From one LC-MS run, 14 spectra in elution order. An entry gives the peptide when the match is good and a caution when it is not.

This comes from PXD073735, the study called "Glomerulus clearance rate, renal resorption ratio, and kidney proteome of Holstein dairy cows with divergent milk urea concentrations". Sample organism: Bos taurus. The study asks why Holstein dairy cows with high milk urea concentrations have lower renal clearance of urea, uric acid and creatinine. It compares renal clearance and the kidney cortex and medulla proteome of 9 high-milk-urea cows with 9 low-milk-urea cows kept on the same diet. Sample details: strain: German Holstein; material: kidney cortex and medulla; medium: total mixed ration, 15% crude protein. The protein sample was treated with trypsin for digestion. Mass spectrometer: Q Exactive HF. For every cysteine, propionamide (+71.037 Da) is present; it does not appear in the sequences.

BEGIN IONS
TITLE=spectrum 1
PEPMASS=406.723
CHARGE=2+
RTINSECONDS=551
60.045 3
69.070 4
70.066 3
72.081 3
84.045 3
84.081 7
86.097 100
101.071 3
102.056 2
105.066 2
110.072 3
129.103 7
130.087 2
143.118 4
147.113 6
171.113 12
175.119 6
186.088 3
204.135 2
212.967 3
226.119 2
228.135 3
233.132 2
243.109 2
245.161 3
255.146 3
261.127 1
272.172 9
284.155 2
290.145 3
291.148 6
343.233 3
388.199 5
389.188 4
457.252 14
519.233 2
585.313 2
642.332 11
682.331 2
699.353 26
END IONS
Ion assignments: 175.119 = y1, 272.172 = y2, 457.252 = y4, 585.313 = y5, 642.332 = y6, 699.353 = y7, 171.113 = b2, 228.135 = b3, 255.146 = y2-NH3, 682.331 = y7-NH3, 143.118 = a2, 186.088 = GQ internal, 226.119 = QP internal, 243.109 = GGQ internal, 70.066 = imm P, 84.045 = imm Q-NH3, 86.097 = imm L/I, 101.071 = imm Q
Best candidate: IGGQGQPR
Confidence in the match: near certain, 99%

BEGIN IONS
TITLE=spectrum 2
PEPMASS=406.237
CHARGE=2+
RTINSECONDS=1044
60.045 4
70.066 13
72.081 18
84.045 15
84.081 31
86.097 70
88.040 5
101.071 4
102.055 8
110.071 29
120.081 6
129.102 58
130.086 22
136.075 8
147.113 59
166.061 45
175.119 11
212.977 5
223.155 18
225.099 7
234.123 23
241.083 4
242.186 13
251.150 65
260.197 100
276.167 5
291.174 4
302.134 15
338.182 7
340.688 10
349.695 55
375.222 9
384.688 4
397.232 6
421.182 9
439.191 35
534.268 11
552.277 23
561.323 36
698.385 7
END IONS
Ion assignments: 147.113 = y1, 260.197 = y2, 375.222 = y3, 561.323 = y5, 698.385 = y6, 349.695 = y6^2+, 251.150 = b2, 338.182 = b3, 552.277 = b5, 129.102 = y1-H2O, 130.086 = y1-NH3, 242.186 = y2-H2O, 340.688 = y6-H2O^2+, 534.268 = b5-H2O, 223.155 = a2, 397.232 = prec-H2O^2+, 225.099 = HS internal, 302.134 = SVD internal, 439.191 = HSVD internal, 60.045 = imm S, 72.081 = imm V, 84.081 = imm K-NH3, 86.097 = imm L/I, 88.040 = imm D, 110.071 = imm H
Best candidate: IHSVDLK
Confidence in the match: near certain, 99%

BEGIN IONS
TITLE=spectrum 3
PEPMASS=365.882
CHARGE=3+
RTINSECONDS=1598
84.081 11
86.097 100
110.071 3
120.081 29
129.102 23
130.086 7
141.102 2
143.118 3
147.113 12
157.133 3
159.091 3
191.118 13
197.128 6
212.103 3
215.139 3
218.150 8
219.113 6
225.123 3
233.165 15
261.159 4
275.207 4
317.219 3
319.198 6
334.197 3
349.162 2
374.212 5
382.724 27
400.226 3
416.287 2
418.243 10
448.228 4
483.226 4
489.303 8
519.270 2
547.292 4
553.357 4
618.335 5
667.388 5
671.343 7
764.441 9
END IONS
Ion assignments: 147.113 = y1, 218.150 = y2, 317.219 = y3, 416.287 = y4, 667.388 = y6, 334.197 = y6^2+, 764.441 = y7, 382.724 = y7^2+, 418.243 = y8^2+, 261.159 = b2, 129.102 = y1-H2O, 130.086 = y1-NH3, 374.212 = y7-NH3^2+, 233.165 = a2, 191.118 = FA-CO internal, 212.103 = PN internal, 219.113 = FA internal, 349.162 = PNH internal, 448.228 = PNHV internal, 618.335 = PNHVVA internal, 84.081 = imm K-NH3, 86.097 = imm L/I, 110.071 = imm H, 120.081 = imm F
Best candidate: IFAPNHVVAK
Confidence in the match: near certain, 99%

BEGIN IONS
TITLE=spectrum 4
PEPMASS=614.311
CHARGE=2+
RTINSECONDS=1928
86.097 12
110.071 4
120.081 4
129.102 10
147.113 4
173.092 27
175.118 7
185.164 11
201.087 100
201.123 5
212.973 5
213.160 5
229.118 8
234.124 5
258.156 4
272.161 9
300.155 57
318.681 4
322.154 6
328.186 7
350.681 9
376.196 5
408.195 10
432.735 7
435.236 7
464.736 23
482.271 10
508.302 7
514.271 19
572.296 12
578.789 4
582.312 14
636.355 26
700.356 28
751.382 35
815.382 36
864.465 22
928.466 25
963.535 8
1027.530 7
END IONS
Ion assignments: 175.118 = y1, 322.154 = y2, 435.236 = y3, 572.296 = y4, 700.356 = y6, 350.681 = y6^2+, 815.382 = y7, 408.195 = y7^2+, 928.466 = y8, 464.736 = y8^2+, 1027.530 = y9, 514.271 = y9^2+, 578.789 = y10^2+, 201.087 = b2, 300.155 = b3, 258.156 = y2-CH4SO, 508.302 = y4-CH4SO, 636.355 = y6-CH4SO, 318.681 = y6-CH4SO^2+, 751.382 = y7-CH4SO, 376.196 = y7-CH4SO^2+, 864.465 = y8-CH4SO, 432.735 = y8-CH4SO^2+, 963.535 = y9-CH4SO, 482.271 = y9-CH4SO^2+, 173.092 = a2, 272.161 = a3, 582.312 = prec-CH4SO^2+, 185.164 = VL-CO internal, 201.123 = EV-CO internal, 213.160 = VL internal, 229.118 = EV internal, 328.186 = VLD internal, 86.097 = imm L/I, 110.071 = imm H
Best candidate: AEVLDGAHLM(+15.99)R
Confidence in the match: near certain, 99%

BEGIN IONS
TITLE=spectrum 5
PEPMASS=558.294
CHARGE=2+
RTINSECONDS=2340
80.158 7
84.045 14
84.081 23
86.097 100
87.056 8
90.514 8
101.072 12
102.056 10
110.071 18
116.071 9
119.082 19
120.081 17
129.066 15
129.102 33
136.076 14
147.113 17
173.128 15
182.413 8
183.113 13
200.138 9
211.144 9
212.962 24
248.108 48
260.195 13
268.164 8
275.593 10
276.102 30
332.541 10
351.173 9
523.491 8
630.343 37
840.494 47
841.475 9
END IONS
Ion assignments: 147.113 = y1, 260.195 = y2, 630.343 = y6, 840.494 = y8, 276.102 = b2, 129.102 = y1-H2O, 248.108 = a2, 211.144 = PL internal, 268.164 = LPG internal, 84.081 = imm K-NH3, 86.097 = imm L/I
Best candidate: TCPLPGTDLK
Confidence in the match: very likely, 90%

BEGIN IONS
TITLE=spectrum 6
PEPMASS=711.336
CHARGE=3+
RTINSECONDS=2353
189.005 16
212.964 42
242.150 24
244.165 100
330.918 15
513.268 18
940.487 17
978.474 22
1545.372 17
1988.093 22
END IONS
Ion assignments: 244.165 = y2, 513.268 = y5, 242.150 = b2
Best candidate: LQQNPGKFDELDM(+15.99)SPGDPK
Confidence in the match: toss-up, 60%
Other candidates: other, toss-up, 40%

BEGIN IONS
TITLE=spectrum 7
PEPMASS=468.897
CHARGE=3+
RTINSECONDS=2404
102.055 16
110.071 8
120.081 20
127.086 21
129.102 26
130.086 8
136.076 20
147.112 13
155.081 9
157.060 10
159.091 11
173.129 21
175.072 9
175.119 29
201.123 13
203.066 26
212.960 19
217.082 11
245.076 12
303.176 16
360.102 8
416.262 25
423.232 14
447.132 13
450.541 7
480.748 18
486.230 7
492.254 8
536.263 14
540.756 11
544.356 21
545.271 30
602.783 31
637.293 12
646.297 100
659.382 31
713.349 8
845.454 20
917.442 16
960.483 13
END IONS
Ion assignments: 175.119 = y1, 303.176 = y2, 416.262 = y3, 544.356 = y4, 659.382 = y5, 845.454 = y6, 423.232 = y6^2+, 960.483 = y7, 480.748 = y7^2+, 545.271 = y8^2+, 602.783 = y9^2+, 646.297 = y10^2+, 201.123 = b2, 536.263 = y8-H2O^2+, 637.293 = y10-H2O^2+, 173.129 = a2, 175.072 = SD-CO internal, 203.066 = SD internal, 217.082 = DE-CO internal, 245.076 = DE internal, 360.102 = DED internal, 447.132 = SDED internal, 102.055 = imm E, 159.091 = imm W
Best candidate: ISDEDWDKIQR
Confidence in the match: near certain, 99%

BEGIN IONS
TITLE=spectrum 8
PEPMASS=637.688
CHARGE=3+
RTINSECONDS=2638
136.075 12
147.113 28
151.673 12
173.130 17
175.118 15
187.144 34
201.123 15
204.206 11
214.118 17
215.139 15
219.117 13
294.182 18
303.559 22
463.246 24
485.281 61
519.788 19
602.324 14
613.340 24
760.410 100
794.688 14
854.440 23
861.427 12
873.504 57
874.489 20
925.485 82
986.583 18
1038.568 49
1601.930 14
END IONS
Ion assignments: 175.118 = y1, 485.281 = y4, 613.340 = y5, 760.410 = y6, 873.504 = y7, 986.583 = y8, 854.440 = b8, 925.485 = b9, 463.246 = b9^2+, 1038.568 = b10, 519.788 = b10^2+, 173.130 = IS-CO internal, 201.123 = IS internal, 214.118 = VN internal
Best candidate: RPISQQSGAIIFQPVNR
Confidence in the match: very likely, 90%

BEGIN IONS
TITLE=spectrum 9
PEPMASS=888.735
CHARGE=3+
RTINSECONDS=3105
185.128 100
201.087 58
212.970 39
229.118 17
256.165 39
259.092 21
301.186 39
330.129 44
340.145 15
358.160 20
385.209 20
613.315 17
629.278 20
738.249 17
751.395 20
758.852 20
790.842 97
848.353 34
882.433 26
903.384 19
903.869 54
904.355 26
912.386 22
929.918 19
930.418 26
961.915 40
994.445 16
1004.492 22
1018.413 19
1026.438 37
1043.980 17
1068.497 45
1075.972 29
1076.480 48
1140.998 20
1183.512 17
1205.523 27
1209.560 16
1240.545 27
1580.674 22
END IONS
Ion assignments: 301.186 = y3, 751.395 = y6, 882.433 = y7, 1068.497 = y9, 1183.512 = y10, 1580.674 = y14, 790.842 = y14^2+, 848.353 = y15^2+, 912.386 = y16^2+, 961.915 = y17^2+, 1026.438 = y18^2+, 1075.972 = y19^2+, 1240.545 = y22^2+, 185.128 = b2, 256.165 = b3, 385.209 = b4, 613.315 = b6, 994.445 = y8-NH3, 1004.492 = y9-CH4SO, 903.384 = y16-H2O^2+, 903.869 = y16-NH3^2+, 929.918 = y17-CH4SO^2+, 1043.980 = y19-CH4SO^2+, 201.087 = AE internal, 229.118 = EV internal, 259.092 = EE internal, 330.129 = AEE internal, 358.160 = EEV internal, 930.418 = y17-CH4SO^2+ isotope, 1076.480 = y19^2+ isotope
Best candidate: ALAEEVEVQDGPNEDGEMFM(+15.99)RPGK
Confidence in the match: very likely, 90%
Other candidates: ALAEEVEVQDGPNEDGEM(+15.99)FMRPGK, long shot, 5%

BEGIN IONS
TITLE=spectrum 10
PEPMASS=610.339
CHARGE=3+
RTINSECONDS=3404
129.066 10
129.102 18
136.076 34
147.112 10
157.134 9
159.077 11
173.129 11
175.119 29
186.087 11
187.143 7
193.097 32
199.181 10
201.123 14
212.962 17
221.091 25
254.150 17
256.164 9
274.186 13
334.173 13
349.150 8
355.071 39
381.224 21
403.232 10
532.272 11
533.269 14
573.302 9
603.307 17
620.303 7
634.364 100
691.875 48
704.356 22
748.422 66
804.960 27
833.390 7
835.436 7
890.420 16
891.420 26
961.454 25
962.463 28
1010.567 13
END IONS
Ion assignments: 175.119 = y1, 573.302 = y5, 1010.567 = y9, 634.364 = y11^2+, 691.875 = y12^2+, 748.422 = y13^2+, 804.960 = y14^2+, 221.091 = b2, 334.173 = b3, 193.097 = a2, 136.076 = imm Y
Best candidate: GYIIDTRPLNIAQQAR
Confidence in the match: very likely, 90%

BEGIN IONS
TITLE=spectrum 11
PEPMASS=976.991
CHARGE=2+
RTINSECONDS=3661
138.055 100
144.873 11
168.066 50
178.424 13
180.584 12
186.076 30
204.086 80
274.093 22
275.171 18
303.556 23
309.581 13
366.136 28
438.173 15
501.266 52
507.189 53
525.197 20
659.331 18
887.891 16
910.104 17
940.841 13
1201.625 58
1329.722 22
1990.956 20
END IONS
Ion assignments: 275.171 = y2, 501.266 = y4, 659.331 = y6, 1201.625 = y11, 1329.722 = y12, 438.173 = b3, 525.197 = b4, 507.189 = b4-H2O
Best candidate: (-17.03)-QYYSVKPLNFAGTPEQK
Confidence in the match: very likely, 90%

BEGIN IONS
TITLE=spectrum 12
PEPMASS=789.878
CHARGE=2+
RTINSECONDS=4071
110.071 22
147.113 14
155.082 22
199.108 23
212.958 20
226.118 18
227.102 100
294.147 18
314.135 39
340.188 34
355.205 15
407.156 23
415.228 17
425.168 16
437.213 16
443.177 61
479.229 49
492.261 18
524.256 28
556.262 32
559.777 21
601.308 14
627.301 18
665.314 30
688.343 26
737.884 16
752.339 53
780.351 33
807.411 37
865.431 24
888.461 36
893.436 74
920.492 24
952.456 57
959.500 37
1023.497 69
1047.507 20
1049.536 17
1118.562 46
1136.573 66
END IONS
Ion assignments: 147.113 = y1, 294.147 = y2, 479.229 = y4, 665.314 = y5, 752.339 = y6, 865.431 = y7, 952.456 = y8, 1023.497 = y9, 1136.573 = y10, 314.135 = b3, 443.177 = b4, 556.262 = b5, 627.301 = b6, 415.228 = y4-CH4SO, 601.308 = y5-CH4SO, 688.343 = y6-CH4SO, 888.461 = y8-CH4SO, 959.500 = y9-CH4SO, 1118.562 = y10-H2O, 425.168 = b4-H2O, 199.108 = PE-CO internal, 227.102 = PE internal, 340.188 = PEI internal
Best candidate: (+42.01)-SSPEIASLSWGQM(+15.99)K
Confidence in the match: near certain, 98%
Likely co-fragmented peptide: AVEHLDDLPGALSELSDLHAHK (3+), giving 437.213 = b4, 780.351 = b7, 807.411 = y7, 893.436 = b8, 920.492 = y8, 1047.507 = b10, 1049.536 = y9

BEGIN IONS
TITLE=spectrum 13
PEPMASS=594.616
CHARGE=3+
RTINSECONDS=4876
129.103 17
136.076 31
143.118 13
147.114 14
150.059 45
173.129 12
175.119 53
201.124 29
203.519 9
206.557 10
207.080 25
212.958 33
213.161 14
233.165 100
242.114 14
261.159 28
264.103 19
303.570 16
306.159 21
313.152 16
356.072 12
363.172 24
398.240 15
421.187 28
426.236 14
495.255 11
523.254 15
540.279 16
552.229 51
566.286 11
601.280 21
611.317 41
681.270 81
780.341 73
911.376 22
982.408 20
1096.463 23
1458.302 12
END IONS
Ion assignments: 175.119 = y1, 421.187 = y3, 552.229 = y4, 681.270 = y5, 780.341 = y6, 911.376 = y7, 982.408 = y8, 1096.463 = y9, 261.159 = b2, 233.165 = a2, 242.114 = PGS internal, 313.152 = PGSA internal, 426.236 = PGSAL internal, 540.279 = PGSALN internal
Best candidate: FIPGSALNAMVEMMDR
Confidence in the match: near certain, 99%

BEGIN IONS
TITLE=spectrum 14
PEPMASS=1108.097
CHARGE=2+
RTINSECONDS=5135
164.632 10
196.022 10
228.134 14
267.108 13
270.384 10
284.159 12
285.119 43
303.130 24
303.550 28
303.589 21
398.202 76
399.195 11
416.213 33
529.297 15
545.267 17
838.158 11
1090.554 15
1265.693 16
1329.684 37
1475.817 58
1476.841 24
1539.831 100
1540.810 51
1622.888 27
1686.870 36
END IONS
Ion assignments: 1329.684 = y12, 1539.831 = y14, 1686.870 = y15, 303.130 = b3, 416.213 = b4, 529.297 = b5, 284.159 = y3-NH3, 1265.693 = y12-CH4SO, 1475.817 = y14-CH4SO, 1622.888 = y15-CH4SO, 285.119 = b3-H2O, 398.202 = b4-H2O
Best candidate: NSTIIFPLPIDMLQAIM(+15.99)GPK
Confidence in the match: toss-up, 50%
Other candidates: NSTIIFPLPIDM(+15.99)LQAIMGPK, toss-up, 40%